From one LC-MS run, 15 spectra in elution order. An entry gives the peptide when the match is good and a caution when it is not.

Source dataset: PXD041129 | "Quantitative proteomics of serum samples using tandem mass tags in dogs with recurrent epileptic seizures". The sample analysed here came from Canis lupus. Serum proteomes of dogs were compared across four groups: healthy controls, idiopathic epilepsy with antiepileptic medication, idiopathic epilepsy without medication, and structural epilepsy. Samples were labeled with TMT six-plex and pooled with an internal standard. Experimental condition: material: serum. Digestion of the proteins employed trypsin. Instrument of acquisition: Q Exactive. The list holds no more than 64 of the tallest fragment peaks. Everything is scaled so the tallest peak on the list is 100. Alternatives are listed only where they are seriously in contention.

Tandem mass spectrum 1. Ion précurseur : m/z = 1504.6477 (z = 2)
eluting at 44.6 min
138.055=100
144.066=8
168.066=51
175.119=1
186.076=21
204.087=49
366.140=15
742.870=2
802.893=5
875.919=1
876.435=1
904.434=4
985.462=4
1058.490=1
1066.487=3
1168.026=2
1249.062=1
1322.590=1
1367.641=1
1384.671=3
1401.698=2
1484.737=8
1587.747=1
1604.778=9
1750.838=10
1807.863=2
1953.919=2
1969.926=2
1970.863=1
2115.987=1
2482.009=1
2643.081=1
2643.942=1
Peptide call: [+229.1629]-EQQFN[+1606.5867]STYR - good
Order not shown by the fragments: E1-N5, S6-Y8
Peak assignments:
- ox HexNAc fragment, 138.055
- ox HexNAc fragment, 144.066
- ox HexNAc-2H2O, 168.066
- y1+, 175.119
- ox HexNAc-H2O, 186.076
- ox HexNAc, 204.087
- ox HexHexNAc, 366.140
- Y1++, 802.893
- Y1+Fuc++, 875.919
- b5+, 876.435
- Y2++, 904.434
- Y3++, 985.462
- Y4++, 1066.487
- Y0+, 1401.698
- Y1+, 1604.778
- Y1+Fuc+, 1750.838
- Y2+, 1807.863
- Y2+Fuc+, 1953.919
- Y3+, 1969.926

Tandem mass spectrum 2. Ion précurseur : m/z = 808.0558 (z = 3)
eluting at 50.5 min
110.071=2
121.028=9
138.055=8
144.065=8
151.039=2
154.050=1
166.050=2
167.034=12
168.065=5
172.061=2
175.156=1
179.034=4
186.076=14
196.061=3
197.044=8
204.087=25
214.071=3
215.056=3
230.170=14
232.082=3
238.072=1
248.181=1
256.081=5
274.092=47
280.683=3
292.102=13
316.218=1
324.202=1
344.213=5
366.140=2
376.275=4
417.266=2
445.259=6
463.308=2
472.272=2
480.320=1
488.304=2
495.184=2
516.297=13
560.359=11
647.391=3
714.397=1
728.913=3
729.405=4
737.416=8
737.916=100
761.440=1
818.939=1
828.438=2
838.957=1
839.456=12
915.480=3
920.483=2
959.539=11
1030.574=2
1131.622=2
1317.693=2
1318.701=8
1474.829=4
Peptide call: [+229.1629]-NTAPTNSPSK[+229.1629] + O-linked sugar of composition HexNAc1Hex1NeuAc2 (+947.323 Da) (site open) - good
Peak assignments:
- ox HexNAc fragment, 138.055
- ox HexNAc fragment, 144.065
- ox HexNAc-2H2O, 168.065
- ox HexNAc-H2O, 186.076
- ox HexNAc, 204.087
- tag ion, 230.170
- ox NeuAc-H2O, 274.092
- y3++, 280.683
- ox NeuAc, 292.102
- a1+, 316.218
- y4++, 324.202
- b1+, 344.213
- ox HexHexNAc, 366.140
- y1+, 376.275
- a2+, 417.266
- b2+, 445.259
- y2+, 463.308
- a3+, 488.304
- b3+, 516.297
- y3+, 560.359
- y4+, 647.391
- b5+, 714.397
- Y0++, 737.916
- y5+, 761.440
- b6+, 828.438
- Y1++, 839.456
- b7+, 915.480
- y7+, 959.539
- y8+, 1030.574
- y9+, 1131.622
- Y0+, 1474.829

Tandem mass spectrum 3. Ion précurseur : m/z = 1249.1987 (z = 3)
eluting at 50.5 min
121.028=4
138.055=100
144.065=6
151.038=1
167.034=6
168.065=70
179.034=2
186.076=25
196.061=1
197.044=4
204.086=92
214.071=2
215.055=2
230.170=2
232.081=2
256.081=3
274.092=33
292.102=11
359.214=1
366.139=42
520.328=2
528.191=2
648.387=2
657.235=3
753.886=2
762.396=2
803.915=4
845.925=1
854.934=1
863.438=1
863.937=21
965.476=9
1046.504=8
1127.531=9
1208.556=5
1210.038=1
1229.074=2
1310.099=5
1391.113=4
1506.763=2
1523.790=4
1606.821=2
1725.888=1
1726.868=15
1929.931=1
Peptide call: [+229.1629]-EGNC[+57.0215]SVQSGK[+229.1629] carrying about 2222 Da of N-glycan of unsettled composition - good
Peak assignments:
- ox HexNAc fragment, 138.055
- ox HexNAc fragment, 144.065
- ox HexNAc-2H2O, 168.065
- ox HexNAc-H2O, 186.076
- ox HexNAc, 204.086
- tag ion, 230.170
- ox NeuAc-H2O, 274.092
- ox NeuAc, 292.102
- b1+, 359.214
- ox HexHexNAc, 366.139
- y3+, 520.328
- ox Hex2HexNAc, 528.191
- y4+, 648.387
- ox HexHexNAcNeuAc, 657.235
- Y0++, 762.396
- Y1++, 863.937
- Y2++, 965.476
- Y3++, 1046.504
- Y4++, 1127.531
- Y5++, 1208.556
- Y0+, 1523.790
- Y1+, 1726.868
- Y2+, 1929.931

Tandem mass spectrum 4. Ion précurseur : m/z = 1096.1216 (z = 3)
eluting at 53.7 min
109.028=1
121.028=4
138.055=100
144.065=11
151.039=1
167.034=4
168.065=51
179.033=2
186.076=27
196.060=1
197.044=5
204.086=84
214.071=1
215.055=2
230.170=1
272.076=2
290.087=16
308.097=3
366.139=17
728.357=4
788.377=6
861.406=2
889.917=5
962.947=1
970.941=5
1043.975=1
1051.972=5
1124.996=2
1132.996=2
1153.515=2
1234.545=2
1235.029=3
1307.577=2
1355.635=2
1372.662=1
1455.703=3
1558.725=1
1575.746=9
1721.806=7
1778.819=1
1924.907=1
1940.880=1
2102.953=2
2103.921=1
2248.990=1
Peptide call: no reliable match

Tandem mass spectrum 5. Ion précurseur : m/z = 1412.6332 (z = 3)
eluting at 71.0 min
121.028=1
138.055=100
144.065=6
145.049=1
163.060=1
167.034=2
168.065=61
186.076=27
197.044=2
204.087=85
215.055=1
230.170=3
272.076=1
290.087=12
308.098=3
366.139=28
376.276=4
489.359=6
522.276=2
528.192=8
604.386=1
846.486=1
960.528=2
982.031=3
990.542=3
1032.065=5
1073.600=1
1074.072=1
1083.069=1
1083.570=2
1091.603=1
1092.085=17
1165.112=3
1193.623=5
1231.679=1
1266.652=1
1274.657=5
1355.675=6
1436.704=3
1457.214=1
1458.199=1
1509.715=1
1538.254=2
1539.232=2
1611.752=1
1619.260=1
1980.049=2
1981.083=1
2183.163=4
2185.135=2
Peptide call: [+229.1629]-YENLSAINNQDIK[+229.1629] plus an N-glycan near 2254 Da; its composition is open, taking the precursor as the M+2 isotope peak - good
Peak assignments:
- ox HexNAc fragment, 138.055
- ox HexNAc fragment, 144.065
- ox HexNAc-2H2O, 168.065
- ox HexNAc-H2O, 186.076
- ox HexNAc, 204.087
- tag ion, 230.170
- ox NeuGc-H2O, 290.087
- ox NeuGc, 308.098
- ox HexHexNAc, 366.139
- y1+, 376.276
- y2+, 489.359
- b2+, 522.276
- ox Hex2HexNAc, 528.192
- y3+, 604.386
- y5+, 846.486
- y6+, 960.528
- Y0++, 990.542
- Y1++, 1092.085
- Y2++, 1193.623
- y9+, 1231.679
- Y3++, 1274.657
- Y4++, 1355.675
- Y5++, 1436.704
- Y1+, 2183.163

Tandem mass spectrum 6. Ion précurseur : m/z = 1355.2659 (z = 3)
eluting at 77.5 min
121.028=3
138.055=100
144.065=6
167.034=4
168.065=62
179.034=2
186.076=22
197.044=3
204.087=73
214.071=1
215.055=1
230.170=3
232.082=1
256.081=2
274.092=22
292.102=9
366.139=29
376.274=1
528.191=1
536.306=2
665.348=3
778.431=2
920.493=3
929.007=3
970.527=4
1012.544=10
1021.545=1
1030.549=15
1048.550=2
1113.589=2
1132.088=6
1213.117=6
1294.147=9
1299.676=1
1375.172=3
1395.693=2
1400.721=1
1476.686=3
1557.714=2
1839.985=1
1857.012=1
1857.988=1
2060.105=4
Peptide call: [+229.1629]-N[+2204.7724]LTWTPHIEC[+57.0215]K[+229.1629] with an M+2 precursor - good
Order not shown by the fragments: N1-L2, P6-H7
Peak assignments:
- ox HexNAc fragment, 138.055
- ox HexNAc fragment, 144.065
- ox HexNAc-2H2O, 168.065
- ox HexNAc-H2O, 186.076
- ox HexNAc, 204.087
- tag ion, 230.170
- ox NeuAc-H2O, 274.092
- ox NeuAc, 292.102
- ox HexHexNAc, 366.139
- y1+, 376.274
- ox Hex2HexNAc, 528.191
- y2+, 536.306
- y3+, 665.348
- y4+, 778.431
- Y0++, 929.007
- y6+, 1012.544
- Y1++, 1030.549
- y7+, 1113.589
- Y2++, 1132.088
- Y3++, 1213.117
- Y4++, 1294.147
- y8+, 1299.676
- Y5++, 1375.172
- y9+, 1400.721
- Y0+, 1857.012

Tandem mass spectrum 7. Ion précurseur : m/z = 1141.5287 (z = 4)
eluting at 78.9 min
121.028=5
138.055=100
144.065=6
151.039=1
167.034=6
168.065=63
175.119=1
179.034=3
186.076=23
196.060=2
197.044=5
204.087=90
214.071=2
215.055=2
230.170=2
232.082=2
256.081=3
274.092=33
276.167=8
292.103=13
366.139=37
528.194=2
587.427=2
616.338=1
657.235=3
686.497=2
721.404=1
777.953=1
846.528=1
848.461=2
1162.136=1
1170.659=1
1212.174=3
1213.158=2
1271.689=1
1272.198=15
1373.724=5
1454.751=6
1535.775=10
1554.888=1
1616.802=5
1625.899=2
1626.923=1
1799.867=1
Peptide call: [+229.1629]-K[+229.1629]VC[+57.0215]PQC[+57.0215]PLLAPLNDTR plus an N-glycan near 2223 Da; its composition is open - good
Peak assignments:
- ox HexNAc fragment, 138.055
- ox HexNAc fragment, 144.065
- ox HexNAc-2H2O, 168.065
- y1+, 175.119
- ox HexNAc-H2O, 186.076
- ox HexNAc, 204.087
- tag ion, 230.170
- y2+, 276.167
- ox HexHexNAc, 366.139
- ox Hex2HexNAc, 528.194
- b1+, 587.427
- b6++, 616.338
- b2+, 686.497
- b8++, 721.404
- b9++, 777.953
- b3+, 846.528
- Y1+++, 848.461
- Y0++, 1170.659
- Y1++, 1272.198
- Y2++, 1373.724
- Y3++, 1454.751
- Y4++, 1535.775
- b9+, 1554.888
- Y5++, 1616.802

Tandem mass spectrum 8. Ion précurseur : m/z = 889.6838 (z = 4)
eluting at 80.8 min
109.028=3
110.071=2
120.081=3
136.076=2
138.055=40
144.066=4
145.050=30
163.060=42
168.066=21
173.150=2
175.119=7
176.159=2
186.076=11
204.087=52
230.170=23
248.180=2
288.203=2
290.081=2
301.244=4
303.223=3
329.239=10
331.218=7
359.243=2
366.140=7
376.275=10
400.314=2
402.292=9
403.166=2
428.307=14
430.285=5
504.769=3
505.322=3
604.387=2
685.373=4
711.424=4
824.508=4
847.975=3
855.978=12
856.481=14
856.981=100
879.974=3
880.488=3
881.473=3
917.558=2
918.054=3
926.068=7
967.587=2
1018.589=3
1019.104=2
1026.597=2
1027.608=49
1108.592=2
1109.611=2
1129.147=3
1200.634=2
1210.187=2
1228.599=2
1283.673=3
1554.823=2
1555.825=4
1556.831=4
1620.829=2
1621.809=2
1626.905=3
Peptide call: [+229.1629]-VVPEGILVN[+1702.5813]QTLAIR with an M+2 precursor - good
Order not shown by the fragments: P3-G5, L7-L12
Peak assignments:
- ox HexNAc fragment, 138.055
- ox HexNAc fragment, 144.066
- ox HexNAc-2H2O, 168.066
- y1+, 175.119
- ox HexNAc-H2O, 186.076
- ox HexNAc, 204.087
- tag ion, 230.170
- y2+, 288.203
- a1+, 301.244
- b1+, 329.239
- y3+, 359.243
- ox HexHexNAc, 366.140
- a2+, 400.314
- b2+, 428.307
- b5+, 711.424
- b6+, 824.508
- Y0++, 926.068
- Y2++, 1129.147

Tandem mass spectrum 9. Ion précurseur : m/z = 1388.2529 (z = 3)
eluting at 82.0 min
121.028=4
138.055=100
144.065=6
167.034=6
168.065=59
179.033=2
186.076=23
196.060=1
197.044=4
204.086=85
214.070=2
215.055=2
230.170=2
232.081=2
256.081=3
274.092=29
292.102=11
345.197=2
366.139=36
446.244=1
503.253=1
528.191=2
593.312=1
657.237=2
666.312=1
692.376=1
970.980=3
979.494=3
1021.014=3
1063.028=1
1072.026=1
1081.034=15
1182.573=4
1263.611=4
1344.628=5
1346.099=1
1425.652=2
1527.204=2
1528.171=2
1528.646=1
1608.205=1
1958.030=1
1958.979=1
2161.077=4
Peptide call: [+229.1629]-DTFVN[+2204.7724]ASQSLYGSSPR - good
Order not shown by the fragments: N5-L10, G12-R16
Peak assignments:
- ox HexNAc fragment, 138.055
- ox HexNAc fragment, 144.065
- ox HexNAc-2H2O, 168.065
- ox HexNAc-H2O, 186.076
- ox HexNAc, 204.086
- tag ion, 230.170
- ox NeuAc-H2O, 274.092
- ox NeuAc, 292.102
- b1+, 345.197
- ox HexHexNAc, 366.139
- b2+, 446.244
- y5+, 503.253
- ox Hex2HexNAc, 528.191
- b3+, 593.312
- ox HexHexNAcNeuAc, 657.237
- y6+, 666.312
- b4+, 692.376
- Y0++, 979.494
- Y1++, 1081.034
- Y2++, 1182.573
- Y3++, 1263.611
- Y4++, 1344.628
- Y5++, 1425.652
- Y1+, 2161.077

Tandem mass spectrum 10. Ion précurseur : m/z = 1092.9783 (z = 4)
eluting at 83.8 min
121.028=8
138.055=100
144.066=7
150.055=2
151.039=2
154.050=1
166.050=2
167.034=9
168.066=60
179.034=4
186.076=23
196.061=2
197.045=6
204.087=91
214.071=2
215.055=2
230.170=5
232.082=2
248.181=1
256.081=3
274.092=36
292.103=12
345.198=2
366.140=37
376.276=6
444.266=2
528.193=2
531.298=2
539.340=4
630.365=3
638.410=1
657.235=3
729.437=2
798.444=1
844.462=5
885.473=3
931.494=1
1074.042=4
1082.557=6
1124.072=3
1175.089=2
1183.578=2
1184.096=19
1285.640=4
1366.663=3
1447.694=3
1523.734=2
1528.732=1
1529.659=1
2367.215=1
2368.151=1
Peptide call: [+229.1629]-DVSVVDSAN[+2204.7724]YSC[+57.0215]VYK[+229.1629] - good
Order not shown by the fragments: A8-Y10
Peak assignments:
- ox HexNAc fragment, 138.055
- ox HexNAc fragment, 144.066
- ox HexNAc-2H2O, 168.066
- ox HexNAc-H2O, 186.076
- ox HexNAc, 204.087
- tag ion, 230.170
- ox NeuAc-H2O, 274.092
- ox NeuAc, 292.103
- b1+, 345.198
- ox HexHexNAc, 366.140
- y1+, 376.276
- b2+, 444.266
- ox Hex2HexNAc, 528.193
- b3+, 531.298
- y2+, 539.340
- b4+, 630.365
- y3+, 638.410
- ox HexHexNAcNeuAc, 657.235
- b5+, 729.437
- y4+, 798.444
- b6+, 844.462
- y5+, 885.473
- b7+, 931.494
- Y0++, 1082.557
- Y1++, 1184.096
- Y2++, 1285.640
- b11+, 1366.663
- Y4++, 1447.694

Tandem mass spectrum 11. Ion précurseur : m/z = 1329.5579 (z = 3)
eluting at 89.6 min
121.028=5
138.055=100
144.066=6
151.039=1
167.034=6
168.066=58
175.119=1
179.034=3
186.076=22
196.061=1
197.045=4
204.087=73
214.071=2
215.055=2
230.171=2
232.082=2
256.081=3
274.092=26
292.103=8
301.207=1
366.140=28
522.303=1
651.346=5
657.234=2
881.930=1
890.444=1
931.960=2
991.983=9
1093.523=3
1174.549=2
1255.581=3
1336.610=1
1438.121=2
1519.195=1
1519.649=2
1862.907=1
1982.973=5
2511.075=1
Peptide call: [+229.1629]-ASYYN[+2204.7724]VSDEISFR with an M+2 precursor - good
Order not shown by the fragments: S2-D8, I10-F12
Peak assignments:
- ox HexNAc fragment, 138.055
- ox HexNAc fragment, 144.066
- ox HexNAc-2H2O, 168.066
- y1+, 175.119
- ox HexNAc-H2O, 186.076
- ox HexNAc, 204.087
- tag ion, 230.171
- ox NeuAc-H2O, 274.092
- ox NeuAc, 292.103
- b1+, 301.207
- ox HexHexNAc, 366.140
- y4+, 522.303
- y5+, 651.346
- ox HexHexNAcNeuAc, 657.234
- Y0++, 890.444
- Y1++, 991.983
- Y2++, 1093.523
- Y3++, 1174.549
- Y4++, 1255.581
- Y5++, 1336.610
- Y1+, 1982.973

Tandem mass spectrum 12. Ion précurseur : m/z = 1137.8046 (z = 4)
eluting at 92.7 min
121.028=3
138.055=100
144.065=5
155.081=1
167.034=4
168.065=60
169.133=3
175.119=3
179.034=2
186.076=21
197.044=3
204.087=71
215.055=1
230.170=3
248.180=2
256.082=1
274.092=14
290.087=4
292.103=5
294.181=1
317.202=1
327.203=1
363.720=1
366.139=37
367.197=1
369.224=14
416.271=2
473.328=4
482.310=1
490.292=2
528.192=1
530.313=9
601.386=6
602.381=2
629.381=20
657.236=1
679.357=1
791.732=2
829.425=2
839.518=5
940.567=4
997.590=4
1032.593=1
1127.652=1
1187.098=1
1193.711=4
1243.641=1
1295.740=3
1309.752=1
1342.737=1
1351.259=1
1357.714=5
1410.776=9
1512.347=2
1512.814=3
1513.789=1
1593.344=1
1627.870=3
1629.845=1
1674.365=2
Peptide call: [+229.1629]-SVNVPITGPVPTSPNVTVFIPPR, glycosylated (about 1931 Da of glycan, composition uncertain) - good
Peak assignments:
- ox HexNAc fragment, 138.055
- ox HexNAc fragment, 144.065
- GP internal, 155.081
- ox HexNAc-2H2O, 168.065
- y1+, 175.119
- ox HexNAc-H2O, 186.076
- ox HexNAc, 204.087
- tag ion, 230.170
- PVP internal, 294.181
- b1+, 317.202
- ox HexHexNAc, 366.139
- y3+, 369.224
- b2+, 416.271
- y4+, 482.310
- ox Hex2HexNAc, 528.192
- b3+, 530.313
- a4+, 601.386
- b4+, 629.381
- b6+, 839.518
- b7+, 940.567
- b8+, 997.590
- b10+, 1193.711
- Y1++, 1410.776
- Y3++, 1593.344

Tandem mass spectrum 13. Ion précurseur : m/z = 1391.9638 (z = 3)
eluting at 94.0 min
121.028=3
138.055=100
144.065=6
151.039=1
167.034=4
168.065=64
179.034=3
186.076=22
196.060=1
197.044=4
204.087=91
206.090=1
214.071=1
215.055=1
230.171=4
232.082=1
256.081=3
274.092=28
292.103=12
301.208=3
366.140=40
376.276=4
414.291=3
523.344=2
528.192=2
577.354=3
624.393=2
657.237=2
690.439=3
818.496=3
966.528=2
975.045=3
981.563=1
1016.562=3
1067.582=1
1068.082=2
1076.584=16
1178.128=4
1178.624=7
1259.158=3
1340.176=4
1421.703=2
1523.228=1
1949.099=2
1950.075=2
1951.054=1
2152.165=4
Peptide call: [+229.1629]-ALYLQYTNETFK[+229.1629] with an N-glycan of about 2223 Da, composition not settled, taking the precursor as the M+2 isotope peak - good
Peak assignments:
- ox HexNAc fragment, 138.055
- ox HexNAc fragment, 144.065
- ox HexNAc-2H2O, 168.065
- ox HexNAc-H2O, 186.076
- ox HexNAc, 204.087
- tag ion, 230.171
- b1+, 301.208
- ox HexHexNAc, 366.140
- y1+, 376.276
- b2+, 414.291
- y2+, 523.344
- ox Hex2HexNAc, 528.192
- b3+, 577.354
- y3+, 624.393
- b4+, 690.439
- b5+, 818.496
- Y0++, 975.045
- b6+, 981.563
- Y1++, 1076.584
- Y2++, 1178.128
- Y2++ isotope, 1178.624
- Y3++, 1259.158
- Y4++, 1340.176
- Y1+, 2152.165

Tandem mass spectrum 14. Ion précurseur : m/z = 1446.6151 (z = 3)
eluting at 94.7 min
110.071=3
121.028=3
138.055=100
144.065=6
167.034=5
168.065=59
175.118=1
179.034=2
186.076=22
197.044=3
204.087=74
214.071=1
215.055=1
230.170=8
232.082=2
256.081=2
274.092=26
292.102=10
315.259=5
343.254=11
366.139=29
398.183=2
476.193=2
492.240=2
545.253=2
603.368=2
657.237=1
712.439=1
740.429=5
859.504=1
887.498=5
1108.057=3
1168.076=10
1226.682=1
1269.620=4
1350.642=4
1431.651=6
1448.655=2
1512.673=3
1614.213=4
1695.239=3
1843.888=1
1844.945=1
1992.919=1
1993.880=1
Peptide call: [+229.1629]-IPYHFPIEFPEEDN[+2204.7724]R with an M+1 precursor - good
Order not shown by the fragments: P2-Y3, P6-E8, F9-D13
Peak assignments:
- imm. H, 110.071
- ox HexNAc fragment, 138.055
- ox HexNAc fragment, 144.065
- ox HexNAc-2H2O, 168.065
- y1+, 175.118
- ox HexNAc-H2O, 186.076
- ox HexNAc, 204.087
- tag ion, 230.170
- ox NeuAc-H2O, 274.092
- ox NeuAc, 292.102
- a1+, 315.259
- b1+, 343.254
- ox HexHexNAc, 366.139
- PYH internal, 398.183
- PYHF internal, 545.253
- b3+, 603.368
- ox HexHexNAcNeuAc, 657.237
- a4+, 712.439
- b4+, 740.429
- a5+, 859.504
- b5+, 887.498
- Y1++, 1168.076
- b8+, 1226.682
- Y2++, 1269.620
- Y3++, 1350.642
- Y4++, 1431.651
- y12-NH3+, 1512.673
- b13+, 1843.888

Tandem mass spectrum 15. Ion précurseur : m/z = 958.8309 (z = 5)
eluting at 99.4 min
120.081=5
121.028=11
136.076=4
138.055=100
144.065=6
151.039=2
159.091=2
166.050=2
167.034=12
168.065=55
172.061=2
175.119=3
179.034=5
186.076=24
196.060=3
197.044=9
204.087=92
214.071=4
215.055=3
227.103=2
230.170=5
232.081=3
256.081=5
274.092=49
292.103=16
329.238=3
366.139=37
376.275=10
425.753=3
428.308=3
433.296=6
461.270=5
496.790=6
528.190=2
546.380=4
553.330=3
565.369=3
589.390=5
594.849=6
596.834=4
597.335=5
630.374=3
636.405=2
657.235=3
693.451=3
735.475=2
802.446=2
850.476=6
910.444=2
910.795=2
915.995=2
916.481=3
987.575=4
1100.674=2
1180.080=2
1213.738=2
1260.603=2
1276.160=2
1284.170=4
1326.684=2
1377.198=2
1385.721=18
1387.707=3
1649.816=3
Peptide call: [+229.1629]-VVHAVDAALTAFNAQSNGSYFR carrying about 2223 Da of N-glycan of unsettled composition - good
Peak assignments:
- imm. F, 120.081
- imm. Y, 136.076
- ox HexNAc fragment, 138.055
- ox HexNAc fragment, 144.065
- ox HexNAc-2H2O, 168.065
- y1+, 175.119
- ox HexNAc-H2O, 186.076
- ox HexNAc, 204.087
- tag ion, 230.170
- b1+, 329.238
- ox HexHexNAc, 366.139
- b6++, 425.753
- b2+, 428.308
- b7++, 461.270
- b8++, 496.790
- ox Hex2HexNAc, 528.190
- b9++, 553.330
- b3+, 565.369
- b10-H2O++, 594.849
- b11-H2O++, 630.374
- b4+, 636.405
- b5+, 735.475
- Y0++, 1284.170
- Y1++, 1385.721